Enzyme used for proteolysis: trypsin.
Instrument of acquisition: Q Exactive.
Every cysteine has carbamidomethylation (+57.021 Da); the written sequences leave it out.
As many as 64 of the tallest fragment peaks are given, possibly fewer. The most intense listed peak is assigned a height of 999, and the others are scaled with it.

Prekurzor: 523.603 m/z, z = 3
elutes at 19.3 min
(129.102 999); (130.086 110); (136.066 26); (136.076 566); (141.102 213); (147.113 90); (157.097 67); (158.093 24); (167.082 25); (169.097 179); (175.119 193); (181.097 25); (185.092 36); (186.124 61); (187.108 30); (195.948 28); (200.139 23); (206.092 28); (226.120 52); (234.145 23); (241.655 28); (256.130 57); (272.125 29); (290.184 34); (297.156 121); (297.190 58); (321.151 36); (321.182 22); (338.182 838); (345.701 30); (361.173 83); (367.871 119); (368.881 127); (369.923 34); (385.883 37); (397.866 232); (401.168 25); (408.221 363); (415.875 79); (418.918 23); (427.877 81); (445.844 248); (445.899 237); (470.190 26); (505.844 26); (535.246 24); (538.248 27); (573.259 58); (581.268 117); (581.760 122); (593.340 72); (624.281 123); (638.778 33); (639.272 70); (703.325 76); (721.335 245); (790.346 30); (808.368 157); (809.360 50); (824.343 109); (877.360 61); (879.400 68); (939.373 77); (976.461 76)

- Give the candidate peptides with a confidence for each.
  PAKPAQPASPSESSSK (0.99)

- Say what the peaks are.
  - 129.102: y1-H2O+
- 130.086: y1-NH3+
- 141.102: a2+
- 147.113: y1+
- 169.097: b2+
- 234.145: y2+
- 256.130: PAS internal
- 272.125: SPS internal
- 297.156: PAQ internal
- 297.190: b3+
- 345.701: b7++
- 361.173: y7++
- 401.168: SPSE internal
- 593.340: b6+
- 624.281: y6+
- 703.325: y7-H2O+
- 721.335: y7+
- 808.368: y8+
- 879.400: y9+
- 976.461: y10+

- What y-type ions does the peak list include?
  y1, y2, y6, y7, y8, y9 and y10.

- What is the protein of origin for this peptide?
  proton-translocating NAD(P)(+) transhydrogenase (pntB, Q73NG4), residues 275 to 290.

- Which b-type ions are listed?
  b2, b3, b6 and b7.